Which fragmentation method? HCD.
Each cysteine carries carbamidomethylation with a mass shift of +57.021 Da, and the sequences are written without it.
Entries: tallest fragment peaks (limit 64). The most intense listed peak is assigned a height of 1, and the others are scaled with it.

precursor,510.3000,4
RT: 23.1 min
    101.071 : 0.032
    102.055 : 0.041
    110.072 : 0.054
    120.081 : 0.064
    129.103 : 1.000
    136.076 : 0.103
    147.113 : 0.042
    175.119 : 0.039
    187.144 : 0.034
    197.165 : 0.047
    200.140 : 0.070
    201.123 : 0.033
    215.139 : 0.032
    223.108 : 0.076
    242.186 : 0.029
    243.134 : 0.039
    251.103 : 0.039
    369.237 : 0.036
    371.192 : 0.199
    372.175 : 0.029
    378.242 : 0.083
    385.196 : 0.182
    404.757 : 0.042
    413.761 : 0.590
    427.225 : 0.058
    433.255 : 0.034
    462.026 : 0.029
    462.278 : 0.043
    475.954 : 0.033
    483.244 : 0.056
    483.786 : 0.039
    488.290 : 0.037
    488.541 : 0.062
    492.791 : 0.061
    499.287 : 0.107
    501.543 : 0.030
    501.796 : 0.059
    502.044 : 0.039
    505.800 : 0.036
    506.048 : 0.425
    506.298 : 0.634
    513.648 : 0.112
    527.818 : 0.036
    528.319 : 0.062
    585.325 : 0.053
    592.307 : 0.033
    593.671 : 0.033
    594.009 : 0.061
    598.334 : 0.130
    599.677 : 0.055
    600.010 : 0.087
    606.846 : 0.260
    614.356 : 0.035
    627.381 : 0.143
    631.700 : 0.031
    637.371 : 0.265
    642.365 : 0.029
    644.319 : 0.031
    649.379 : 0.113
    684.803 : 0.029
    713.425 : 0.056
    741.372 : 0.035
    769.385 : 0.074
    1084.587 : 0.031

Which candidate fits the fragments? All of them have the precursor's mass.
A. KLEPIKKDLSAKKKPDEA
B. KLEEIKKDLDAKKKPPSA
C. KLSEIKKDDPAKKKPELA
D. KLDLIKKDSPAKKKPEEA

KLEEIKKDLDAKKKPPSA (B).

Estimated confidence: 0.90
Matched peaks:
371.19 → y4
499.29 → y5
627.38 → y6
378.24 → y7(2+)
413.76 → y8(2+)
527.82 → y10(2+)
585.33 → y11(2+)
649.38 → y12(2+)
433.26 → y12(3+)
713.43 → y13(2+)
475.95 → y13(3+)
513.65 → y14(3+)
599.68 → y16(3+)
637.37 → y17(3+)
242.19 → b2
492.79 → b8(2+)
606.85 → b10(2+)
642.37 → b11(2+)
369.24 → y7-18(2+)
404.76 → y8-18(2+)
483.24 → b4-17
483.79 → b8-18(2+)
598.33 → b10-17(2+)
505.80 → p-18(4+)
506.05 → p-17(4+)
200.14 → internal-AK
215.14 → internal-LE-28
243.13 → internal-LE
372.18 → internal-LEE
102.06 → E immonium
506.30 → p-17(4+) isotope
600.01 → y16(3+) isotope